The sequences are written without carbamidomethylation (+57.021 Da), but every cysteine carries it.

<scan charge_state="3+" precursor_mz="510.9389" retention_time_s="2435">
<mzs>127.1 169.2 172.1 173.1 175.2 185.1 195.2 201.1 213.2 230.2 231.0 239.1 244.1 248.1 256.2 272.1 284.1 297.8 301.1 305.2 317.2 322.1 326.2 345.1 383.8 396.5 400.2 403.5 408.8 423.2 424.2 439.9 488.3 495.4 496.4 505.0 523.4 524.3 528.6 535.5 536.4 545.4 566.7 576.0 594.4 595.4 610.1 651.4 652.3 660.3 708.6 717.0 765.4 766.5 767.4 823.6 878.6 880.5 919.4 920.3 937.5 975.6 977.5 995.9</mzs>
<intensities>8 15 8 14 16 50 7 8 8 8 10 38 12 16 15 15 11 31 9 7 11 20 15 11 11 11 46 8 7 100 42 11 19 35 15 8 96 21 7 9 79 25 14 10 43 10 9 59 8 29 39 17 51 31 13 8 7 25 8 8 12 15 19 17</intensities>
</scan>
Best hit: VRPAVAGDGGDITFR, almost certain
Modifications: none; Formula: C66H107N21O21; Mass error: -0.1 ppm; Explained intensity: 55%
What each peak is:
ion	m/z
y1	175.2
y2	322.1
y3	423.2
y4	536.4
y5	651.4
y6	708.6
y7	765.4
y9	937.5
b2	256.2
b5	523.4
b6	594.4
b6++	297.8
b9	823.6
y2-NH3	305.2
y11-H2O++	545.4
b2-NH3	239.1
b9-H2O++	403.5
b11-H2O	977.5
b7++ or y5++	326.2
y8 or b10	880.5
b5 isotope	524.3
b6 isotope	595.4
y5 isotope	652.3

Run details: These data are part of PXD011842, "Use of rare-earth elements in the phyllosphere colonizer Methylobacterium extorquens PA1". The origin of the sample is Methylorubrum extorquens PA1. Digestion protease: trypsin. Fragmentation by HCD; spectra measured on Orbitrap Fusion. Low-resolution MS/MS; allow 0.5 m/z on fragment masses.